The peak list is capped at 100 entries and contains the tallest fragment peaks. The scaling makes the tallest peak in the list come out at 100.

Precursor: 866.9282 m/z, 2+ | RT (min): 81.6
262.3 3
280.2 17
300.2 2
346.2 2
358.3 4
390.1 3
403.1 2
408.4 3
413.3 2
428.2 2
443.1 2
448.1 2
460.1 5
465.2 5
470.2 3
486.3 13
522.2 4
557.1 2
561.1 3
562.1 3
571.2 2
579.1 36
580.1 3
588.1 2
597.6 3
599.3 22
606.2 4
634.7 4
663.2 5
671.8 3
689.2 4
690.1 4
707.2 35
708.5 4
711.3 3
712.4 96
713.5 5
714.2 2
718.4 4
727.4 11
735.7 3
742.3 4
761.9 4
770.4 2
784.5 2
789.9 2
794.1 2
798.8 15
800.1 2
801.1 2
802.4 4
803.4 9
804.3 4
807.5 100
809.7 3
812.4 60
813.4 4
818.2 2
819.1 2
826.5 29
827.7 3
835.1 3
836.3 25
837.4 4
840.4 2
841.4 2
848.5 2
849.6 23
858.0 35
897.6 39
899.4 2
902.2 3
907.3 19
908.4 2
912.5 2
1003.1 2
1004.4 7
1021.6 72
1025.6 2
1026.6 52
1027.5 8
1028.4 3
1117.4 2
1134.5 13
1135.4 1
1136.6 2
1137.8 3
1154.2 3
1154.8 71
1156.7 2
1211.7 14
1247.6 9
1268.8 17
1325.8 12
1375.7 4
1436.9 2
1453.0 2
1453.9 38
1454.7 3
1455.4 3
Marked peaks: 280.2 [y2+], 465.2 [y4+], 522.2 [y5+], 579.1 [y6+], 707.2 [y7+], 836.3 [y8+], 907.3 [y9+], 1021.6 [y10+], 1134.5 [y11+], 1247.6 [y12+], 1375.7 [y13+], 358.3 [b2+], 486.3 [b3+], 599.3 [b4+], 712.4 [b5+], 826.5 [b6+], 897.6 [b7+], 1026.6 [b8+], 1154.8 [b9+], 1211.7 [b10+], 1268.8 [b11+], 1325.8 [b12+], 1453.9 [b13+], 390.1 [y3-H2O+], 448.1 [y4-NH3+], 1004.4 [y10-NH3+], 1137.8 [b9-NH3+], 1436.9 [b13-NH3+], 858.0 [precursor-H2O++], 580.1 [y6+ 13C], 713.5 [b5+ 13C], 827.7 [b6+ 13C], 837.4 [y8+ 13C], 908.4 [y9+ 13C], 1027.5 [b8+ 13C], 1135.4 [y11+ 13C], 1454.7 [b13+ 13C]
Potential peptides:
- [TMT6plex]-GAQLINAEQGGGQC[Carbamidomethyl]T - very strong, 99%
Monoisotopic mass: 1731.8413 Da | Bond coverage: 12 of 14 | Peptide ends: one end was not made by the enzyme | Order not shown by the fragments: G1-A2, C14-T15

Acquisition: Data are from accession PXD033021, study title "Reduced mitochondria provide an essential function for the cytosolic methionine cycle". The sample originates from Paratrimastix pyriformis. Recorded for this sample: material: cells; tmt channels: differential centrifugation subcellular fractions (LOPIT). Cleavage enzyme: trypsin. Instrument: Orbitrap Fusion (fragmentation by CID). Fragment tolerance: 0.5 m/z.